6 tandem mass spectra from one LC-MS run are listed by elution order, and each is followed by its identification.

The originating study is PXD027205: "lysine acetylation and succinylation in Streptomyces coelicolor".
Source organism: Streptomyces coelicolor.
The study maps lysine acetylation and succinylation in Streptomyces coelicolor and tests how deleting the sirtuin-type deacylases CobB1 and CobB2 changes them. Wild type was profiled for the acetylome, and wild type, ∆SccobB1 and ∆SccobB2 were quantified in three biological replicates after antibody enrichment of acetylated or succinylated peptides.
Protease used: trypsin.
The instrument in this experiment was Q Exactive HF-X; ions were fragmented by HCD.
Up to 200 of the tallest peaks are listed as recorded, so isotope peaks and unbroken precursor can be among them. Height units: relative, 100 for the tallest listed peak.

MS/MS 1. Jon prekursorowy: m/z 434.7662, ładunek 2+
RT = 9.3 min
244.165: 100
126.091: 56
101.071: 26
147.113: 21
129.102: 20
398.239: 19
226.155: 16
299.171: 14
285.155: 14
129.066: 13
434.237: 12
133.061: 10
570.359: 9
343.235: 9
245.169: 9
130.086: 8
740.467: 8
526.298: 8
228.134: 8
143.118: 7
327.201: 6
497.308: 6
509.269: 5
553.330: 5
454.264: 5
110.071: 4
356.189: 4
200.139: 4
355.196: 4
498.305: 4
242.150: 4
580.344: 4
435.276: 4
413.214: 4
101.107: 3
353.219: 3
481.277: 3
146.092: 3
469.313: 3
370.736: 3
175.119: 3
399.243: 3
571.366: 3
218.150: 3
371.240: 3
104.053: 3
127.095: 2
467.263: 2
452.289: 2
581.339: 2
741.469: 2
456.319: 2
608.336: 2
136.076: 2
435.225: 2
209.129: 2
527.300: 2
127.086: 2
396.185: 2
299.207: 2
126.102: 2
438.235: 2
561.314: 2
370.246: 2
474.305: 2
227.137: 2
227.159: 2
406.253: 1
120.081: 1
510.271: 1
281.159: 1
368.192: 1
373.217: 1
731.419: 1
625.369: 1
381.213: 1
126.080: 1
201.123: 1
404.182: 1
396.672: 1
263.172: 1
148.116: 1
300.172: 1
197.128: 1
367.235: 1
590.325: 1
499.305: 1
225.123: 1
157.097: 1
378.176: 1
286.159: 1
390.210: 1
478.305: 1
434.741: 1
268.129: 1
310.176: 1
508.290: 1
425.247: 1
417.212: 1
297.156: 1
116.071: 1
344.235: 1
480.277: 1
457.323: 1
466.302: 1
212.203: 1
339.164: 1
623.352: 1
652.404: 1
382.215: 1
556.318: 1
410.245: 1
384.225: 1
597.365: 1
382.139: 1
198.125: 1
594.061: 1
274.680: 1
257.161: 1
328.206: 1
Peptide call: GAK[+42.0106]NLVPK
Chance of being right: 99%
Other candidates: none
Observed mass: 867.518 Da
Peak labels: 244.165 y2, 126.091 imm(K(ac)-NH3), 101.071 a2, 147.113 y1, 129.102 y1-H2O, 398.239 int K[+42.0106]NL, 226.155 y2-H2O, 299.171 b3, 285.155 int K[+42.0106]N, 129.066 b2, 570.359 y5, 343.235 y3, 245.169 y2 isotope, 130.086 y1-NH3, 740.467 y6, 526.298 b5, 228.134 int NL, 143.118 imm(K(ac)), 327.201 int NLV, 497.308 int K[+42.0106]NLV, 509.269 b5-NH3, 553.330 y5-NH3, 356.189 int AK[+42.0106]N, 200.139 int NL-CO, 498.305 a5, 242.150 int AK[+42.0106], 413.214 b4, 101.107 imm(K), 370.736 y6++, 399.243 int K[+42.0106]NL isotope, 571.366 y5 isotope, 371.240 y6++ isotope, 127.095 imm(K(ac)-NH3) isotope, 741.469 y6 isotope, 456.319 y4, 608.336 b6-NH3, 527.300 b5 isotope, 396.185 b4-NH3, 227.137 y2-NH3, 227.159 y2-H2O isotope, 406.253 y7++, 510.271 b5-NH3 isotope, 281.159 b3-H2O, 625.369 b6, 148.116 y1 isotope, 300.172 b3 isotope, 197.128 int VP, 499.305 a5 isotope, 286.159 int K[+42.0106]N isotope, 508.290 b5-H2O, 344.235 y3 isotope, 457.323 y4 isotope, 257.161 int K[+42.0106]N-CO, 328.206 int NLV isotope

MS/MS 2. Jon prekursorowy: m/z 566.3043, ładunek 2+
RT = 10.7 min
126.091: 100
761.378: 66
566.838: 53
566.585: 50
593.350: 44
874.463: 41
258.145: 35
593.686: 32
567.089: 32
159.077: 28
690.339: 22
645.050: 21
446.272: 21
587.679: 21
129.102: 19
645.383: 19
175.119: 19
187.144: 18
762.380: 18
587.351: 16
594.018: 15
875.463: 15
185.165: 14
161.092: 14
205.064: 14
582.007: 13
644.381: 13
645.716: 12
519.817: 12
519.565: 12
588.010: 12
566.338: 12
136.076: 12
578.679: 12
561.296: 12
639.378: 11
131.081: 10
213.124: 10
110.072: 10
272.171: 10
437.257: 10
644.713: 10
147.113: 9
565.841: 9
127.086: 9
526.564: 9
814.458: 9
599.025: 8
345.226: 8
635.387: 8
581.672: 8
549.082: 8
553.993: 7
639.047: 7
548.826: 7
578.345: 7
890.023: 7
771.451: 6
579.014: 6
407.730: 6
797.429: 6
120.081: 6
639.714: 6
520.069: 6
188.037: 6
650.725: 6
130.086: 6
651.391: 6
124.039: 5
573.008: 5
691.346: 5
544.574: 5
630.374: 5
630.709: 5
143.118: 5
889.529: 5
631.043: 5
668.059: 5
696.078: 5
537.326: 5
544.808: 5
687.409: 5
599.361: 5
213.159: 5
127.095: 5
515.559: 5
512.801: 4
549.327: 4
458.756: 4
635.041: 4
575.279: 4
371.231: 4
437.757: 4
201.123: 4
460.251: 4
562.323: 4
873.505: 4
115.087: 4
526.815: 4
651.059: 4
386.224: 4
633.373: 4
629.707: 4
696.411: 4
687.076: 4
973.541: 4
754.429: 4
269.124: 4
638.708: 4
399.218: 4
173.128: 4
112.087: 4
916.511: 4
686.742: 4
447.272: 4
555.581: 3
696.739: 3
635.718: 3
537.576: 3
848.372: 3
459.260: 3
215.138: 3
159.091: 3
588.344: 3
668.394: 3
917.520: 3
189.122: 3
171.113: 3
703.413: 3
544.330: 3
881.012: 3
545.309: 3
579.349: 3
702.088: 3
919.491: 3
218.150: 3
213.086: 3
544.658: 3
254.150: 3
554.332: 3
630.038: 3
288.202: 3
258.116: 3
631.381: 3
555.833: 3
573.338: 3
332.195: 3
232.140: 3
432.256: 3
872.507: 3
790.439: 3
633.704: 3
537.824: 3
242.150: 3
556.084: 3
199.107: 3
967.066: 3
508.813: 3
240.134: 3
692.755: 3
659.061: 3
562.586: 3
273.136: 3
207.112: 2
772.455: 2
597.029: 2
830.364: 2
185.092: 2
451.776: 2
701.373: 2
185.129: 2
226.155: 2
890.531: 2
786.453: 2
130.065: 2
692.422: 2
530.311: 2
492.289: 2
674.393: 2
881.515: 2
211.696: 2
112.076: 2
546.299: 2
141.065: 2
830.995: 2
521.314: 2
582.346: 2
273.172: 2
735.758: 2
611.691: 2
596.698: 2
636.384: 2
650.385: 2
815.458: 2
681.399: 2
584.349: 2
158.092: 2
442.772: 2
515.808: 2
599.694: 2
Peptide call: SAVIAEDGTLR
Chance of being right: 99%
Other candidates: none
Observed mass: 1130.594 Da
Peak labels: 761.378 y7, 874.463 y8, 258.145 b3, 159.077 b2, 690.339 y6, 446.272 y4, 175.119 y1, 762.380 y7 isotope, 875.463 y8 isotope, 561.296 y5, 131.081 a2, 691.346 y6 isotope, 371.231 b4, 112.087 imm(R-NH3), 447.272 y4 isotope, 288.202 y2, 240.134 b3-H2O, 141.065 b2-H2O, 158.092 y1-NH3

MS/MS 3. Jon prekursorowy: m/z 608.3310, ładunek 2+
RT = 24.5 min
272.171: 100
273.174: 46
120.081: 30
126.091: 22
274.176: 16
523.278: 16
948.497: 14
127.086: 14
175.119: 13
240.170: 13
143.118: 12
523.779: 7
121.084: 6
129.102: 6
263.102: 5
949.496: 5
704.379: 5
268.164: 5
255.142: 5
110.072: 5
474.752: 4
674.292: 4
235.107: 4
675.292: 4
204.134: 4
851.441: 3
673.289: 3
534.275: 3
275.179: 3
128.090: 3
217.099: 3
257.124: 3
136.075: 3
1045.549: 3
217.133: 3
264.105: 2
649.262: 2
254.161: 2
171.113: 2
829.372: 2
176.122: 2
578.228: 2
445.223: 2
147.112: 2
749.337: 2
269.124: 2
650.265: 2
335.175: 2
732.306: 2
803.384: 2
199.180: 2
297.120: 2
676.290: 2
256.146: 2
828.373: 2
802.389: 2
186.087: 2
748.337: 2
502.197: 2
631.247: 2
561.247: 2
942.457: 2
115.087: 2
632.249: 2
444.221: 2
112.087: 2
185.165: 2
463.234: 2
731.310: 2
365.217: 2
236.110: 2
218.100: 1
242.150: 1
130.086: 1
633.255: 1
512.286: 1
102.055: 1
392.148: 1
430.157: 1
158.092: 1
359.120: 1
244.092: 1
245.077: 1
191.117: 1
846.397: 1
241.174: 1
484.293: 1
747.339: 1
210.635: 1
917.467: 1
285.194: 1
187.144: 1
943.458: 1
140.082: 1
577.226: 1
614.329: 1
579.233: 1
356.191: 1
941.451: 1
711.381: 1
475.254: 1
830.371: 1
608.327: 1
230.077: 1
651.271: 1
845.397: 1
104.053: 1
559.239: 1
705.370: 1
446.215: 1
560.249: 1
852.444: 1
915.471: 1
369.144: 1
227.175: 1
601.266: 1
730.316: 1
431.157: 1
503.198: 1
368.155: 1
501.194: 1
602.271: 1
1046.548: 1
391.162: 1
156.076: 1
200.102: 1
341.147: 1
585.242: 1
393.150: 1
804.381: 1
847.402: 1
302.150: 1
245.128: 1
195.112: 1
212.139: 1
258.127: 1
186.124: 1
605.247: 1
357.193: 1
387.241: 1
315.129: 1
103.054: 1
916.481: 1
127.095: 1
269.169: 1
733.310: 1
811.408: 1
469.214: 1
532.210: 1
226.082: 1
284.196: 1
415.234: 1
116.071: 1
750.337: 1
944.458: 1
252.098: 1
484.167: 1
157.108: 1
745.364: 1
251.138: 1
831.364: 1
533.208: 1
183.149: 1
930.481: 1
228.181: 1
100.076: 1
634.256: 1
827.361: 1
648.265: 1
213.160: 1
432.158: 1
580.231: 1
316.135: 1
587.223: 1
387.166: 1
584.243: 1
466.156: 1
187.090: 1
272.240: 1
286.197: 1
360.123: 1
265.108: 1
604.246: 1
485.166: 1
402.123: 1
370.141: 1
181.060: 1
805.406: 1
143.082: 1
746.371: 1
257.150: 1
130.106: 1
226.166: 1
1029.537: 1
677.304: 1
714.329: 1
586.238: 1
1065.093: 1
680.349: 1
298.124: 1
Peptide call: K[+42.0106]PPFGIAQMGK
Chance of being right: 99%
Other candidates: none
Observed mass: 1214.647 Da
Peak labels: 120.081 imm(F), 126.091 imm(K(ac)-NH3), 523.278 y10++, 948.497 y9, 240.170 a2, 143.118 a1, 523.779 y10++ isotope, 121.084 imm(F) isotope, 129.102 y1-H2O, 949.496 y9 isotope, 704.379 y7, 268.164 b2, 474.752 y9++, 204.134 y2, 851.441 y8, 534.275 y5, 1045.549 y10, 445.223 y4-H2O, 147.112 y1, 335.175 y3, 463.234 y4, 365.217 b3, 242.150 int GIA, 130.086 y1-NH3, 512.286 b4, 241.174 a2 isotope, 484.293 a4, 614.329 int PFGIAQ, 475.254 y9++ isotope, 608.327 prec++, 104.053 imm(M), 852.444 y8 isotope, 1046.548 y10 isotope, 302.150 int PFG, 186.124 y2-H2O, 127.095 imm(K(ac)-NH3) isotope, 269.169 b2 isotope, 415.234 int PFGI, 251.138 b2-NH3, 130.106 y1-H2O isotope

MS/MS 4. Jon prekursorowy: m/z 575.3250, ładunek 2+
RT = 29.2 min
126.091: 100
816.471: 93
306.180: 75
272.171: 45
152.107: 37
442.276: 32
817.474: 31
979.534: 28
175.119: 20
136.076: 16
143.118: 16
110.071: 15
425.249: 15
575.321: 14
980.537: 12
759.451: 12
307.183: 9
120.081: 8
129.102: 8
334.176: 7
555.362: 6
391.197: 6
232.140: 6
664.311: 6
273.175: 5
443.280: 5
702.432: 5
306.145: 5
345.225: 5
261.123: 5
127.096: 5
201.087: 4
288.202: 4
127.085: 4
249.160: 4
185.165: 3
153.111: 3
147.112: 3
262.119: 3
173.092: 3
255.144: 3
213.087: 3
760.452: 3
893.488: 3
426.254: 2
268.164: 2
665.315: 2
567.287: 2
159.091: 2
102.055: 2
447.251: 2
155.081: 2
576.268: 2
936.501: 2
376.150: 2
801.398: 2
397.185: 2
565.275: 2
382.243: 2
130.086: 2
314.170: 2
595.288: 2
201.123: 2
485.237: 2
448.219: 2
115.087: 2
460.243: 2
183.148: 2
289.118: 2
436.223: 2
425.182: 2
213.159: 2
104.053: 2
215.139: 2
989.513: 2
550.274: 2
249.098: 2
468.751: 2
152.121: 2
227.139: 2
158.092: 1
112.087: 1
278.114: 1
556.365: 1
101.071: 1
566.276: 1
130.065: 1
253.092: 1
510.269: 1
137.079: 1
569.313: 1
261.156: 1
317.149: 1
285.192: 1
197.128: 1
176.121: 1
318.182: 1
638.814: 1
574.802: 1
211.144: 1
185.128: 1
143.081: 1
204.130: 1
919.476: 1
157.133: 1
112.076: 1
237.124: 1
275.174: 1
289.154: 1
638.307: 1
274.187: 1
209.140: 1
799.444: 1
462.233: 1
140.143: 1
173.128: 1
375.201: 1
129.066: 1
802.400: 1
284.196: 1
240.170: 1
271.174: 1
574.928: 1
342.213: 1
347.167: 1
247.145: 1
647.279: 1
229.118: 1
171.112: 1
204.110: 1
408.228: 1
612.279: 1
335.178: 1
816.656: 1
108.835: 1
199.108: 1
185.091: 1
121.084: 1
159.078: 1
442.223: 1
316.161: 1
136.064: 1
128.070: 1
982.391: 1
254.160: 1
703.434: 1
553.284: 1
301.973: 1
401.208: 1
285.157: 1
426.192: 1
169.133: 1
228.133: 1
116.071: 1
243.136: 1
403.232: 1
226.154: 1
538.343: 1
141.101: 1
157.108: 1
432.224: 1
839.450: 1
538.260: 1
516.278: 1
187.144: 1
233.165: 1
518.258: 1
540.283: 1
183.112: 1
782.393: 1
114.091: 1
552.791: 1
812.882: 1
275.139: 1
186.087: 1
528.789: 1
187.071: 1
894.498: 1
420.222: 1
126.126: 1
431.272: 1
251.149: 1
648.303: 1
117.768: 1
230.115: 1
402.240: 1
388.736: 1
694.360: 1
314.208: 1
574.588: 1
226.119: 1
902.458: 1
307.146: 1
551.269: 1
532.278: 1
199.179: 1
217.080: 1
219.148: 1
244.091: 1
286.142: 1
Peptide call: K[+42.0106]YGGFIPGIR
Chance of being right: 99%
Other candidates: none
Observed mass: 1148.635 Da
Peak labels: 126.091 imm(K(ac)-NH3), 816.471 y8, 306.180 a2, 442.276 y4, 817.474 y8 isotope, 979.534 y9, 175.119 y1, 136.076 imm(Y), 143.118 a1, 425.249 y4-NH3, 575.321 prec++, 980.537 y9 isotope, 759.451 y7, 307.183 a2 isotope, 120.081 imm(F), 334.176 b2, 555.362 y5, 391.197 b3, 443.280 y4 isotope, 702.432 y6, 345.225 y3, 127.096 imm(K(ac)-NH3) isotope, 288.202 y2, 127.085 int PG-CO, 262.119 int GGF, 760.452 y7 isotope, 426.254 y4-NH3 isotope, 268.164 int IPG, 155.081 int PG, 595.288 b5, 448.219 b4, 183.148 int IP-CO, 425.182 int YGGF, 158.092 y1-NH3, 112.087 imm(R-NH3), 278.114 int YGG, 556.365 y5 isotope, 137.079 imm(Y) isotope, 317.149 b2-NH3, 176.121 y1 isotope, 318.182 int GFI, 211.144 int IP, 799.444 y8-NH3, 375.201 int GGFI, 271.174 y2-NH3, 171.112 int GI, 335.178 b2 isotope, 121.084 imm(F) isotope, 703.434 y6 isotope, 157.108 y1-H2O, 420.222 a4

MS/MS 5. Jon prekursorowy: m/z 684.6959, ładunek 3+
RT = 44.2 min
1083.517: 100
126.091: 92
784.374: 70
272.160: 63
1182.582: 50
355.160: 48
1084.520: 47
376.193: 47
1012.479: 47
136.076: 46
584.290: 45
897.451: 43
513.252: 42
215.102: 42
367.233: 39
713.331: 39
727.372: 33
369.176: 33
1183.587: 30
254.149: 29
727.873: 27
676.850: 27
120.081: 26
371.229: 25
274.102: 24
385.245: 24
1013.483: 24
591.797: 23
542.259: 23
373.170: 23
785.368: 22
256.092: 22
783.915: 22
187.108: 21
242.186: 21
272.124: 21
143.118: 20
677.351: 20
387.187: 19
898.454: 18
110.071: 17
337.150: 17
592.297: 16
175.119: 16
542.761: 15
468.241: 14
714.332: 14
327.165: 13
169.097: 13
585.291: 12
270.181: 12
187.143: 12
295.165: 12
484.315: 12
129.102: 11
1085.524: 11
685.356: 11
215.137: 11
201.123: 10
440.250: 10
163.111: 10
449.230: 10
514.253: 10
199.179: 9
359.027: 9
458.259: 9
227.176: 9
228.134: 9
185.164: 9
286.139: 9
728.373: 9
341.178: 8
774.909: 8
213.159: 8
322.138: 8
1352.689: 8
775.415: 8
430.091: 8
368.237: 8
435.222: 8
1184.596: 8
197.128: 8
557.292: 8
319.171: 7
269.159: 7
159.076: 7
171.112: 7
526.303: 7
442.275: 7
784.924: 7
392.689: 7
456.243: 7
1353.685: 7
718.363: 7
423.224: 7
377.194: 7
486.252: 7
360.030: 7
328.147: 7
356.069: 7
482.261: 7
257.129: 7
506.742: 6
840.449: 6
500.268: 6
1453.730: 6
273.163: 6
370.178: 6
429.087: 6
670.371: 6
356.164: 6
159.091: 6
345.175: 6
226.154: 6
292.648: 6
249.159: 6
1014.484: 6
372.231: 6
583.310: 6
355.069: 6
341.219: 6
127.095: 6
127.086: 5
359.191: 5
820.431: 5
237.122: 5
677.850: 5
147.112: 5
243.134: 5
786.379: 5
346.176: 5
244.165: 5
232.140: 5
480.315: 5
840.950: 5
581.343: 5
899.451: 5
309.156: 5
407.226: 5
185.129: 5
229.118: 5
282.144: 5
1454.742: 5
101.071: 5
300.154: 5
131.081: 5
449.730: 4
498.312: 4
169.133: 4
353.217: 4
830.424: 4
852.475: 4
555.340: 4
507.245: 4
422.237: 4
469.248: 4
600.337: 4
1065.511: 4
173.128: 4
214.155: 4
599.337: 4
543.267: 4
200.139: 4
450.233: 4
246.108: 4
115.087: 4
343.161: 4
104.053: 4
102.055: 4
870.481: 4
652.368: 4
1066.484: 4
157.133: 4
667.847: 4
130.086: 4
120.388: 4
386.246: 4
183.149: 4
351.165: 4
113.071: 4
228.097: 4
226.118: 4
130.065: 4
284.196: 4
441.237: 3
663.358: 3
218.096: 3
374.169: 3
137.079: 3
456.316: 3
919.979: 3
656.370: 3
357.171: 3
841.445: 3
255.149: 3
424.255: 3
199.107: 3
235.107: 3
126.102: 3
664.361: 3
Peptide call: VDGTILTK[+42.0106]VADLAEAHGSGR
Chance of being right: 99%
Other candidates: none
Observed mass: 2051.066 Da
Peak labels: 1083.517 y11, 126.091 imm(K(ac)-NH3), 784.374 y8, 272.160 int TK[+42.0106], 1182.582 y12, 355.160 b4-H2O, 1084.520 y11 isotope, 376.193 y4, 1012.479 y10, 584.290 y6, 897.451 y9, 513.252 y5, 215.102 b2, 367.233 int LTK[+42.0106]-H2O, 713.331 y7, 727.372 y14++, 1183.587 y12 isotope, 254.149 int TK[+42.0106]-H2O, 727.873 y14++ isotope, 676.850 y13++, 371.229 int TK[+42.0106]V, 274.102 int DGT, 385.245 int LTK[+42.0106], 1013.483 y10 isotope, 591.797 y12++, 542.259 y11++, 373.170 b4, 256.092 int DGT-H2O, 783.915 y15++, 187.108 a2, 242.186 int K[+42.0106]V-CO, 272.124 b3, 143.118 imm(K(ac)), 677.351 y13++ isotope, 387.187 int DGTI, 898.454 y9 isotope, 110.071 imm(H), 592.297 y12++ isotope, 175.119 y1, 542.761 y11++ isotope, 468.241 b5-H2O, 714.332 y7 isotope, 585.291 y6 isotope, 270.181 int K[+42.0106]V, 187.143 int TI-CO, 484.315 int LTK[+42.0106]V, 1085.524 y11 2nd isotope, 215.137 int TI, 201.123 int DL-CO, 449.230 y9++, 514.253 y5 isotope, 199.179 int IL-CO, 458.259 a5, 227.176 int IL, 286.139 int VAD, 728.373 y14++ 2nd isotope, 774.909 y15-H2O++, 1352.689 y13, 775.415 y15-H2O++ isotope, 368.237 int LTK[+42.0106]-H2O isotope, 1184.596 y12 2nd isotope, 197.128 int TI-H2O, 319.171 y3, 159.076 int GT, 171.112 int VA, 392.689 y8++, 456.243 int K[+42.0106]VAD, 1353.685 y13 isotope, 718.363 y14-H2O++, 377.194 y4 isotope, 486.252 b5, 257.129 y5++, 506.742 y10++, 840.449 y16++, 1453.730 y14, 273.163 int TK[+42.0106] isotope, 670.371 b13++, 356.164 b4-H2O isotope, 345.175 a4, 292.648 y6++, 1014.484 y10 2nd isotope, 372.231 int TK[+42.0106]V isotope, 341.219 int K[+42.0106]VA, 127.095 imm(K(ac)-NH3) isotope, 677.850 y13++ 2nd isotope, 244.165 int TK[+42.0106]-CO, 232.140 y2, 840.950 y16++ isotope, 899.451 y9 2nd isotope, 185.129 int LA, 229.118 int DL, 1454.742 y14 isotope, 300.154 int ADL, 131.081 int GT-CO, 449.730 y9++ isotope, 353.217 int TK[+42.0106]V-H2O, 830.424 b16-NH3++, 852.475 b8-H2O, 507.245 y10++ isotope, 469.248 b5-H2O isotope, 1065.511 y11-H2O, 599.337 b6, 543.267 y11++ 2nd isotope, 450.233 y9++ 2nd isotope, 102.055 imm(E), 1066.484 y11-NH3, 157.133 int LA-CO, 667.847 y13-H2O++, 386.246 int LTK[+42.0106] isotope, 357.171 b4-H2O 2nd isotope, 841.445 y16++ 2nd isotope

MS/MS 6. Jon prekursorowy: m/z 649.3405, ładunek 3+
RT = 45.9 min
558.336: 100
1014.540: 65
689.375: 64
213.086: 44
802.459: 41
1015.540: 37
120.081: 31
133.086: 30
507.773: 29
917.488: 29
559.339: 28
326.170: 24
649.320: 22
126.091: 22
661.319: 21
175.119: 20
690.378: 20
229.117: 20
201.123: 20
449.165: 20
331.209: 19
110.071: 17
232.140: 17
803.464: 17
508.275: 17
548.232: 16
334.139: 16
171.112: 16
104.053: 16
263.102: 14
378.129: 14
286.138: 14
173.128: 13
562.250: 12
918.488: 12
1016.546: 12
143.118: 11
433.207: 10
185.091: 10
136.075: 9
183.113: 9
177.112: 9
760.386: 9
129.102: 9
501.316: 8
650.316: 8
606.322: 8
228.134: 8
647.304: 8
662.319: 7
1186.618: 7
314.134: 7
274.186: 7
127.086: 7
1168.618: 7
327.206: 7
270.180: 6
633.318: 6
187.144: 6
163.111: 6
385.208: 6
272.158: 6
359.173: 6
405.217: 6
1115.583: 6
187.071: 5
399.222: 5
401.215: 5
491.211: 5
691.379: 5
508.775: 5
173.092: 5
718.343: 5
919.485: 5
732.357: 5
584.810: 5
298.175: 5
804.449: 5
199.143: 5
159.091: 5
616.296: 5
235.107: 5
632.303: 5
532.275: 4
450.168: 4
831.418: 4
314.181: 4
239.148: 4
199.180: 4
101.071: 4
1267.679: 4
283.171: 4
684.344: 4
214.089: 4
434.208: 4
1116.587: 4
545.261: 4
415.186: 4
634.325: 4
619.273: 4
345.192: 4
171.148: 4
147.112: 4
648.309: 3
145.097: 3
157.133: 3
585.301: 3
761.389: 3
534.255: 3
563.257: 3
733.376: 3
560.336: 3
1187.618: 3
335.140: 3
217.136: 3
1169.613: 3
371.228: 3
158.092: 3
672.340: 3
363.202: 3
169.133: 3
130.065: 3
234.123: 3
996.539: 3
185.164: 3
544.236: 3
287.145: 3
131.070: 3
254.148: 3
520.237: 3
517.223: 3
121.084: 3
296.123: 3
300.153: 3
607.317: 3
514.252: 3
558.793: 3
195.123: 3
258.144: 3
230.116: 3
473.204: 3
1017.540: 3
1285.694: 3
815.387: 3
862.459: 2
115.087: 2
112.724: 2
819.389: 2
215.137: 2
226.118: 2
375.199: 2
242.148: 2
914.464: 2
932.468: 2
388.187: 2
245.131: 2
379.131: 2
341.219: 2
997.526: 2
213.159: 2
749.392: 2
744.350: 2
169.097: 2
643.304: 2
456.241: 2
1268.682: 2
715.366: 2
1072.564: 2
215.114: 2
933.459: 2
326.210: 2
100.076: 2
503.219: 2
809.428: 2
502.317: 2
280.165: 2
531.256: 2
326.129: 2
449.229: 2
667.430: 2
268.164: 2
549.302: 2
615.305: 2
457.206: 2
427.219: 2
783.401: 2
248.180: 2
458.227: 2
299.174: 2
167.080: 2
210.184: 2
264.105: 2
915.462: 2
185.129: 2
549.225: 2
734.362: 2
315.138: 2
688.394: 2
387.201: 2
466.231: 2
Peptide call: LDFDAVVATPDLMGK[+42.0106]VGR
Chance of being right: 99%
Other candidates: none
Observed mass: 1945.000 Da
Peak labels: 558.336 y5, 1014.540 y9, 689.375 y6, 213.086 int PD, 802.459 y7, 1015.540 y9 isotope, 120.081 imm(F), 507.773 y9++, 917.488 y8, 559.339 y5 isotope, 326.170 int PDL, 126.091 imm(K(ac)-NH3), 661.319 b6, 175.119 y1, 690.378 y6 isotope, 229.117 b2, 201.123 a2, 449.165 int DFDA, 331.209 y3, 232.140 y2, 803.464 y7 isotope, 508.275 y9++ isotope, 334.139 int FDA, 171.112 int AV, 104.053 imm(M), 263.102 int DF, 378.129 int DFD, 286.138 int DAV, 562.250 b5, 918.488 y8 isotope, 1016.546 y9 2nd isotope, 143.118 imm(K(ac)), 433.207 int FDAV, 185.091 int PD-CO, 760.386 b7, 501.316 y4, 228.134 int GK[+42.0106], 662.319 b6 isotope, 1186.618 y11, 314.134 int TPD, 1168.618 y11-H2O, 270.180 int K[+42.0106]V, 385.208 int DAVV, 272.158 int VAT, 359.173 int MGK[+42.0106], 1115.583 y10, 187.071 int DA, 491.211 b4, 691.379 y6 2nd isotope, 508.775 y9++ 2nd isotope, 173.092 int AT, 919.485 y8 2nd isotope, 584.810 y11-H2O++, 199.143 int VV, 235.107 int DF-CO, 450.168 int DFDA isotope, 831.418 b8, 314.181 y3-NH3, 1267.679 y12-H2O, 214.089 int PD isotope, 434.208 int FDAV isotope, 1116.587 y10 isotope, 345.192 y6++, 171.148 int VV-CO, 145.097 int AT-CO, 585.301 y11-NH3++, 761.389 b7 isotope, 534.255 a5, 563.257 b5 isotope, 1187.618 y11 isotope, 335.140 int FDA isotope, 217.136 int LM-CO, 1169.613 y11-H2O isotope, 371.228 int VVAT, 158.092 y1-NH3, 996.539 y9-H2O, 544.236 b5-H2O, 287.145 int DAV isotope, 254.148 int VAT-H2O, 121.084 imm(F) isotope, 296.123 int TPD-H2O, 473.204 b4-H2O, 1285.694 y12, 914.464 b9-H2O, 932.468 b9, 245.131 int LM, 379.131 int DFD isotope, 341.219 int AVVA, 643.304 b6-H2O, 1268.682 y12-H2O isotope, 215.114 y2-NH3, 502.317 y4 isotope, 427.219 int TPDL, 264.105 int DF isotope, 915.462 b9-H2O isotope, 315.138 int TPD isotope